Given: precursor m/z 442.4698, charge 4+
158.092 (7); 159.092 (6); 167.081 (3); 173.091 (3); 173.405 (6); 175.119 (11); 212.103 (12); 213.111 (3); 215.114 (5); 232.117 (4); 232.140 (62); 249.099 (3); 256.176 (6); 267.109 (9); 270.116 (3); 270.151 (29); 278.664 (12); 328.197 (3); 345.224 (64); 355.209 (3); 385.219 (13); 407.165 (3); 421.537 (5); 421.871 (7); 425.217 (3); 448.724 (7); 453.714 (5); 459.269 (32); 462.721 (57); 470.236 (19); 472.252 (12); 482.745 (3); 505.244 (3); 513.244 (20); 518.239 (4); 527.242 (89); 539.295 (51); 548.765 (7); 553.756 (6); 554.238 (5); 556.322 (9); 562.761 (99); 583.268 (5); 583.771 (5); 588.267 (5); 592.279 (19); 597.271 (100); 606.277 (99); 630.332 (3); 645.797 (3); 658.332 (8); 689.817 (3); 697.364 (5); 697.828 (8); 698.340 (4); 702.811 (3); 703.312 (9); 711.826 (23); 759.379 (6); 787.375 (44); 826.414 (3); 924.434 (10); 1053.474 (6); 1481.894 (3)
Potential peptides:
* RVESWEHEASPNLGR, 99%
Neutral mass: 1765.850 Da
Labelled peaks: y1 175.12, y2 232.14, y3 345.22, y4 459.27, y5 556.32, y5(2+) 278.66, b2 256.18, b3 385.22, b4 472.25, b5 658.33, b6 787.38, b7 924.43, b7(2+) 462.72, b8 1053.47, b8(2+) 527.24, b9(2+) 562.76, b10(2+) 606.28, b12(2+) 711.83, y1-NH3 158.09, y2-NH3 215.11, y3-NH3 328.20, y5-NH3 539.30, y5-NH3(2+) 270.15, y7-NH3 697.36, y8-NH3 826.41, b7-H2O(2+) 453.71, b8-H2O(2+) 518.24, b9-H2O(2+) 553.76, b10-H2O(2+) 597.27, b11-H2O(2+) 645.80, b12-NH3(2+) 703.31, a5 630.33, a6 759.38, int(PN) 212.10, int(EH-H2O) 249.10, int(EH) 267.11, imm. W 159.09

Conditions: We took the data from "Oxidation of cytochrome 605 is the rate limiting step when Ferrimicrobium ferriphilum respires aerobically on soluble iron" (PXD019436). The sample material stems from Ferrimicrobium acidiphilum DSM 19497. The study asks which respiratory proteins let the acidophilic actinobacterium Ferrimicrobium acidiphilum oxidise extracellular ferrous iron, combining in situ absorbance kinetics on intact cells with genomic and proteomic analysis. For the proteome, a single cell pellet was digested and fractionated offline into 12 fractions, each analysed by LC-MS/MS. Conditions of this sample: strain: DSM 19497; material: cells. The enzyme used for digestion was trypsin. Setup: Orbitrap Fusion, HCD.